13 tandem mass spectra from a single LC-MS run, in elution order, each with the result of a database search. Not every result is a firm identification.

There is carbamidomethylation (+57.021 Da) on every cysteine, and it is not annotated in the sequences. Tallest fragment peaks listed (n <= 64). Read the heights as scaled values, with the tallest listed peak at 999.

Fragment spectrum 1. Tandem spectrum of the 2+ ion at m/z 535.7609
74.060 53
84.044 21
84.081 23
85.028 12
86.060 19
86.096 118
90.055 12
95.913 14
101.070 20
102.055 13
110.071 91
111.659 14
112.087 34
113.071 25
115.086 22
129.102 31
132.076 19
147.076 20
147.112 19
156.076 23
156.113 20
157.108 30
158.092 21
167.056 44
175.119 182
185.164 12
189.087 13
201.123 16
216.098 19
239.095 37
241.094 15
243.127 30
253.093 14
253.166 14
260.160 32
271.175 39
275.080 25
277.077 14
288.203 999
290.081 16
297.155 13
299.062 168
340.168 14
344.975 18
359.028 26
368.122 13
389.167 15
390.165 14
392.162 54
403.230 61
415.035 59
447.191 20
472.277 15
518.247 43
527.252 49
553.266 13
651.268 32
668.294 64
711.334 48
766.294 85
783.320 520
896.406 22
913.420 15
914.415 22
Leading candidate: RMQHDDIR, probability 99%
Precursor mass error: -1.4 ppm
Observed mass: 1069.507 Da
Peaks accounted for:
mz,ion
175.12,y1
288.20,y2
403.23,y3
914.42,y7
553.27,b4
668.29,b5
783.32,b6
392.16,b6^2+
896.41,b7
157.11,y1-18
158.09,y1-17
271.18,y2-17
651.27,b5-17
766.29,b6-17
527.25,parent-17^2+
253.09,HD internal
368.12,HDD internal
84.04,imm. Q-17
86.10,imm. L/I
101.07,imm. Q
110.07,imm. H
112.09,imm. R-17

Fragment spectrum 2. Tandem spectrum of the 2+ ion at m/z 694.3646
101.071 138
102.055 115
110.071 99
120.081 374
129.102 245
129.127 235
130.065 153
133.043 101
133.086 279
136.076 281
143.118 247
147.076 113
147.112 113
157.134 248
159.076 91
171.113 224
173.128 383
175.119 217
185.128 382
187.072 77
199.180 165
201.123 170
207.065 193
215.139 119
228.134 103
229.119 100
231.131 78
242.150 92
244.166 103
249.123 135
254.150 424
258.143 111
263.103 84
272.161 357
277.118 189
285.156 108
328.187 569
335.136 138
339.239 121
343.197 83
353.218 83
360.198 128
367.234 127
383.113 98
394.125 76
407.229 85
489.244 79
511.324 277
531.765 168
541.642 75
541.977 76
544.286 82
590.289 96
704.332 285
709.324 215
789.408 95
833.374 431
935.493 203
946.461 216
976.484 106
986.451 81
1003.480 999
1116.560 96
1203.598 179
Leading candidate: LASIGLENTEANR, probability 99%
Precursor mass error: +3.1 ppm
Observed mass: 1386.715 Da
Peaks accounted for:
mz,ion
175.12,y1
360.20,y3
489.24,y4
590.29,y5
704.33,y6
833.37,y7
946.46,y8
1003.48,y9
1116.56,y10
1203.60,y11
185.13,b2
272.16,b3
986.45,y9-17
254.15,b3-18
367.23,b4-18
157.13,a2
244.17,a3
258.14,SIG internal
102.06,imm. E

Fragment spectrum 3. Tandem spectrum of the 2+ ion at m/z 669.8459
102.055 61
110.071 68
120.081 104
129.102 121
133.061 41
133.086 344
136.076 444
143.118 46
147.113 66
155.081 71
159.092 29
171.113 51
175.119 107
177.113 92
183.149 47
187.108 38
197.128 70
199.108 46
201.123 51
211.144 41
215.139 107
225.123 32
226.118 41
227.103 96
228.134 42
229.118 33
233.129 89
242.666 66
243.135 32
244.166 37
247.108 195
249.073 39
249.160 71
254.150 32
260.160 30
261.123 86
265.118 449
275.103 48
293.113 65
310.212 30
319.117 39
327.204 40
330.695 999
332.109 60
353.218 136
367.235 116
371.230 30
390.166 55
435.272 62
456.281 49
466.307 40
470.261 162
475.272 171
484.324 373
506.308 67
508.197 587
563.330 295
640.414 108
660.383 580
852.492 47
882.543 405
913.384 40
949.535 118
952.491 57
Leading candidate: YPEPPLATPPEK, probability 90%
Precursor mass error: -7.1 ppm
Observed mass: 1337.677 Da
Peaks accounted for:
mz,ion
147.11,y1
470.26,y4
949.54,y9
475.27,y9^2+
261.12,b2
390.17,b3
129.10,y1-18
233.13,a2
102.06,imm. E
136.08,imm. Y

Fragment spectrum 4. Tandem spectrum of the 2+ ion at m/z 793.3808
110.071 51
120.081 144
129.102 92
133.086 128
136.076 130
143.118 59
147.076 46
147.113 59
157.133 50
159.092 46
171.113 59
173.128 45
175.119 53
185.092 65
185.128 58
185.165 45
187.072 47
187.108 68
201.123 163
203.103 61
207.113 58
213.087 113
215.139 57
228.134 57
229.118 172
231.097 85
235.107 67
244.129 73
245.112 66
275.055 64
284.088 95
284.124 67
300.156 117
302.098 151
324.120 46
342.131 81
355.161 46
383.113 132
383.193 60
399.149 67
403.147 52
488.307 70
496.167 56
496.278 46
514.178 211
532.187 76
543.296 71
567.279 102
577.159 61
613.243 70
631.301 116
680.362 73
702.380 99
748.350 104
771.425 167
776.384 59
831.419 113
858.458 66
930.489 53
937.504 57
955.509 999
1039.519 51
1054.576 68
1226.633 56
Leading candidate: ETEGDVPSPADVIEK, probability 99%
Precursor mass error: -3.1 ppm
Observed mass: 1584.747 Da
Peaks accounted for:
mz,ion
147.11,y1
488.31,y4
771.43,y7
858.46,y8
955.51,y9
1054.58,y10
1226.63,y12
231.10,b2
532.19,b5
129.10,y1-18
937.50,y9-18
213.09,b2-18
342.13,b3-18
399.15,b4-18
514.18,b5-18
613.24,b6-18
203.10,a2
284.09,EGD-18 internal
284.12,PAD internal
302.10,EGD internal
383.19,PADV internal
403.15,TEGD internal
496.28,PADVI internal
567.28,PSPADV internal

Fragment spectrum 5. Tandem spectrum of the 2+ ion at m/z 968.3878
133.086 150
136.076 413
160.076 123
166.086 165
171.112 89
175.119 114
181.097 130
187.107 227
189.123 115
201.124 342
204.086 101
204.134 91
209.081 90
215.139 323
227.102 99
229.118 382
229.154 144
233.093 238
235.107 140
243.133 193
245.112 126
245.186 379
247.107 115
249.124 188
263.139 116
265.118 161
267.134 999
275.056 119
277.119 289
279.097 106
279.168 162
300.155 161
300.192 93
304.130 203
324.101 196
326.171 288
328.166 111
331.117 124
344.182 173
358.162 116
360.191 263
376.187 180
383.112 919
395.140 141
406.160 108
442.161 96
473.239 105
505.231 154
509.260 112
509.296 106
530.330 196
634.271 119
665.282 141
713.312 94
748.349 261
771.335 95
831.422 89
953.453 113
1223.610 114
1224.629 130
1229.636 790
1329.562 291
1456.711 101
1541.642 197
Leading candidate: YCAPDPEQDFSSGYDGK, probability 90%
Precursor mass error: -0.9 ppm
Observed mass: 1934.761 Da
Peaks accounted for:
mz,ion
204.13,y2
713.31,y7
1329.56,y12
665.28,y12^2+
1541.64,y14
771.34,y14^2+
324.10,b2
395.14,b3
187.11,y2-17
136.08,imm. Y

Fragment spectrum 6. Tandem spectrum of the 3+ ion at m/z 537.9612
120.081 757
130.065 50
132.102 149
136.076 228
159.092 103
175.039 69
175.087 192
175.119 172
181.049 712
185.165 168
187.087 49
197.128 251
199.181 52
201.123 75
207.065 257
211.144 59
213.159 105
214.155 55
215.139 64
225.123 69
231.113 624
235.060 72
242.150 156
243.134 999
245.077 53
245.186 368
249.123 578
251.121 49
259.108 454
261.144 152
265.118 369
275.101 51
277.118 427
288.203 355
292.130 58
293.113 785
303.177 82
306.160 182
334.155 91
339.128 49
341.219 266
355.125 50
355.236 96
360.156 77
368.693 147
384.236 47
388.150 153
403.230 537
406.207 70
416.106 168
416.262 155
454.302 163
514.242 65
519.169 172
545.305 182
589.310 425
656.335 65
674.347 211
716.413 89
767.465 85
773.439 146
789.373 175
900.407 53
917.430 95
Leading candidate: VLQLIQQDEELQR, probability 90%
Precursor mass error: -0.6 ppm
Observed mass: 1610.862 Da
Peaks accounted for:
mz,ion
175.12,y1
303.18,y2
416.26,y3
545.31,y4
674.35,y5
789.37,y6
917.43,y7
213.16,b2
341.22,b3
454.30,b4
656.34,y5-18
900.41,y7-17
514.24,y8-18^2+
185.17,a2

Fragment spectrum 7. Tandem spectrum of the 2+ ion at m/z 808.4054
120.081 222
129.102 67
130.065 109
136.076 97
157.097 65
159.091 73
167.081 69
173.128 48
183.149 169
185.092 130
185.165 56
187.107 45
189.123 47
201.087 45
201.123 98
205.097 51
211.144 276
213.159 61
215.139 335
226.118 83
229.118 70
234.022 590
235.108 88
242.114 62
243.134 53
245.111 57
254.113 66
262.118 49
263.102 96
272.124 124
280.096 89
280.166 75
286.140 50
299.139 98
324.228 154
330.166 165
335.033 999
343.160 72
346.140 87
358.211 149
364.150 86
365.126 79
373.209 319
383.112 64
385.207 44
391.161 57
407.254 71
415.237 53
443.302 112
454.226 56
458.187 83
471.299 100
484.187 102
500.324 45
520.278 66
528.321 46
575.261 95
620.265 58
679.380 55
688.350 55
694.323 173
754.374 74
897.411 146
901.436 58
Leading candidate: EAAAPAIGDTAQFPSLG, probability 90%
Precursor mass error: +4.5 ppm
Observed mass: 1614.796 Da
Peaks accounted for:
mz,ion
189.12,y2
373.21,y4
520.28,y5
201.09,b2
272.12,b3
343.16,b4
254.11,b3-18
120.08,imm. F

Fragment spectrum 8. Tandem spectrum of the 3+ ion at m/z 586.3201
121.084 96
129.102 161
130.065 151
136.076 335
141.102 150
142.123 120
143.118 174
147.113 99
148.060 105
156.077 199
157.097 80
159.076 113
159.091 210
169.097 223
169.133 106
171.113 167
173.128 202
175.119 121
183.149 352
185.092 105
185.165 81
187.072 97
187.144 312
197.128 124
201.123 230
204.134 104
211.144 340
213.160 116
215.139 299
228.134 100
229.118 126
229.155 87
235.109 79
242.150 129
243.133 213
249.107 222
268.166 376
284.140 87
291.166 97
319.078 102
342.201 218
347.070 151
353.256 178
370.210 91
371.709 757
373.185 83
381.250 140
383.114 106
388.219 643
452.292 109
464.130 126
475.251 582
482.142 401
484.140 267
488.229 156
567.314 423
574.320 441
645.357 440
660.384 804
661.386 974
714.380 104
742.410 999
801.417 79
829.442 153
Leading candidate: LTPLGIADFSPAVSPSGK, probability 99%
Precursor mass error: -1.3 ppm
Observed mass: 1755.938 Da
Peaks accounted for:
mz,ion
147.11,y1
204.13,y2
291.17,y3
388.22,y4
475.25,y5
574.32,y6
645.36,y7
742.41,y8
371.71,y8^2+
829.44,y9
215.14,b2
129.10,y1-18
370.21,y4-18
714.38,y15-18^2+
197.13,b2-18
187.14,a2
242.15,GIA internal
268.17,PLG internal
381.25,PLGI internal
567.31,PLGIAD internal

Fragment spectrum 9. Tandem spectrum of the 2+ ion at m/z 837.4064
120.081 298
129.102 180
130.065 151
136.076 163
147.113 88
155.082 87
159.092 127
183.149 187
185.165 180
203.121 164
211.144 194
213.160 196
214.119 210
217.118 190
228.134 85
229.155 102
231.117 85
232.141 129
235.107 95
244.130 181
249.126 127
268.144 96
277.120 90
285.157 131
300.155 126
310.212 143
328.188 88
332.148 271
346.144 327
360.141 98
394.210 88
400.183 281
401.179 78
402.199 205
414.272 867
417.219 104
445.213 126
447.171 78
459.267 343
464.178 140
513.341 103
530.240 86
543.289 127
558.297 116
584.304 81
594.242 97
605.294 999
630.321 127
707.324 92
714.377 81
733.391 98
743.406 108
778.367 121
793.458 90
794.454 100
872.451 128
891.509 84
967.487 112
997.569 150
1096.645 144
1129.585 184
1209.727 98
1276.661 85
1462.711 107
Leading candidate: KYWNWYHHNIGR, probability 75%
Observed mass: 1672.798 Da
Peaks accounted for:
mz,ion
232.14,y2
459.27,y4
733.39,y6
778.37,b5
136.08,imm. Y
159.09,imm. W

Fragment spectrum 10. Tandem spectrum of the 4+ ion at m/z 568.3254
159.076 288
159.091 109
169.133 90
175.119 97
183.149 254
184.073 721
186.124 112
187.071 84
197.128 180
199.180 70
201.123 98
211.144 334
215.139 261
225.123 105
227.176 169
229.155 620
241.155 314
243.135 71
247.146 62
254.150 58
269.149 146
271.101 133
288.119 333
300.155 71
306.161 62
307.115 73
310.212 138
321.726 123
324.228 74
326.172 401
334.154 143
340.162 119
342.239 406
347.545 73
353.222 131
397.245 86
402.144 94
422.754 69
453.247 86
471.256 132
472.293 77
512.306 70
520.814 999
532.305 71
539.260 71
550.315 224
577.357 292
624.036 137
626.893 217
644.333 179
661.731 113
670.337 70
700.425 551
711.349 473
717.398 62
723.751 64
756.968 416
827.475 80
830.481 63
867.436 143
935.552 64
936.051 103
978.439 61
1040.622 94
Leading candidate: TGEIGDGKIFVLPVSDVIRVR, probability 99%
Precursor mass error: -3.0 ppm
Observed mass: 2269.272 Da
Peaks accounted for:
mz,ion
175.12,y1
321.73,y5^2+
422.75,y7^2+
472.29,y8^2+
1040.62,y9
520.81,y9^2+
347.55,y9^3+
577.36,y10^2+
626.89,y11^2+
700.43,y12^2+
756.97,y13^2+
935.55,y17^2+
624.04,y17^3+
661.73,y18^3+
723.75,y20^3+
159.08,b2
288.12,b3
827.48,y7-17
512.31,y9-17^2+
300.16,GEI internal
310.21,VLP internal
397.25,LPVS internal
936.05,y17^2+ isotope

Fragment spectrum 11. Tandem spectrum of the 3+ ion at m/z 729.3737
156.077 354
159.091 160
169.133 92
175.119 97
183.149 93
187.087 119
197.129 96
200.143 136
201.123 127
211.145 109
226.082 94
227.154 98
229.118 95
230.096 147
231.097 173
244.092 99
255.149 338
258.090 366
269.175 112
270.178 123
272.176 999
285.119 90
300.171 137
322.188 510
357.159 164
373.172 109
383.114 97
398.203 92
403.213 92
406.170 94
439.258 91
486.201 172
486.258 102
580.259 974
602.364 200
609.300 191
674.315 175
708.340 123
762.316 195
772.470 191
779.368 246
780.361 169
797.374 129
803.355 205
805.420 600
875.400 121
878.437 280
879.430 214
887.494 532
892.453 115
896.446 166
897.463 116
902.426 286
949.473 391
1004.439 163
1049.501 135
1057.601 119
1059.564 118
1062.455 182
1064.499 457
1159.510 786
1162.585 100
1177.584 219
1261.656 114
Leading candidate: ENPTVNAAVILDGSPVTADFR, probability 99%
Precursor mass error: -1.0 ppm
Observed mass: 2185.099 Da
Peaks accounted for:
mz,ion
175.12,y1
322.19,y2
609.30,y5
805.42,y7
403.21,y7^2+
892.45,y8
949.47,y9
1064.50,y10
1177.58,y11
244.09,b2
797.37,b8
896.45,b9
226.08,b2-18
779.37,b8-18
878.44,b9-18
373.17,LDGS internal

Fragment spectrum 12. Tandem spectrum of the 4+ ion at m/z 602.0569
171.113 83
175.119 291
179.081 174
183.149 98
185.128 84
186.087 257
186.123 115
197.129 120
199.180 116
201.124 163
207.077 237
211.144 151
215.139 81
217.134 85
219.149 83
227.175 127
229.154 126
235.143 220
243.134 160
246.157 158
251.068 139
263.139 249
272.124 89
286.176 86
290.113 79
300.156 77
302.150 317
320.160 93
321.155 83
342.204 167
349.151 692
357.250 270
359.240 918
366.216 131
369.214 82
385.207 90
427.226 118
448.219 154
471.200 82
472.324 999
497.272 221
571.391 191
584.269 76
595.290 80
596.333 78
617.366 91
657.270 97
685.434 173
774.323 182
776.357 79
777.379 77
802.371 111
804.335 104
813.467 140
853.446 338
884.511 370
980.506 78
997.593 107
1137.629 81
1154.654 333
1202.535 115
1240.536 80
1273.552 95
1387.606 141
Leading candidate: NAYVFWDAFHPTEAANVIIAR, probability 99%
Precursor mass error: +0.9 ppm
Observed mass: 2404.198 Da
Peaks accounted for:
mz,ion
175.12,y1
246.16,y2
359.24,y3
472.32,y4
571.39,y5
685.43,y6
1154.65,y11
186.09,b2
349.15,b3
448.22,b4
595.29,b5
1137.63,y11-17
321.16,a3
272.12,EAA internal
471.20,DAFH internal
584.27,PTEAAN internal

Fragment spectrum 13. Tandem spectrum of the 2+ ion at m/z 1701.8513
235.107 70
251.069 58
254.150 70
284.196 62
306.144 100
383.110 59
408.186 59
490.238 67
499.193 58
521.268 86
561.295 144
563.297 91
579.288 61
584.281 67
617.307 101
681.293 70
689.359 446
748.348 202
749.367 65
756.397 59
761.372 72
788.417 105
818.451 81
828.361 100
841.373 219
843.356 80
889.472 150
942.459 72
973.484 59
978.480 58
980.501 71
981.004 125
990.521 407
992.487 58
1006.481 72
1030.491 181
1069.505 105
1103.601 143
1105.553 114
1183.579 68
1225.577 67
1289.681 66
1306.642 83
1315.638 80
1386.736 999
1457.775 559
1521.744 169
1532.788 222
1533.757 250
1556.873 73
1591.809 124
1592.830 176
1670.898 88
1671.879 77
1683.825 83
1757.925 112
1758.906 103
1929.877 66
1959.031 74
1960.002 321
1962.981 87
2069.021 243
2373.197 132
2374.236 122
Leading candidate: GILVSCSAGNAGPSSSSLSNVAPWITTVGAGTLDR, probability 90%
Precursor mass error: -0.1 ppm
Observed mass: 3401.688 Da
Peaks accounted for:
mz,ion
561.30,y5
689.36,y7
788.42,y8
889.47,y9
990.52,y10
1103.60,y11
1289.68,y12
1386.74,y13
1457.78,y14
1670.90,y16
1757.93,y17
2373.20,y24
284.20,b3
1030.49,b11
973.48,y10-17
1069.51,b12-18

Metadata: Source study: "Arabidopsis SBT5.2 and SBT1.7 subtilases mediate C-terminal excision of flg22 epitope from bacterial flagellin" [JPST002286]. Digestion enzyme: trypsin. Run on Q Exactive, fragmented with HCD.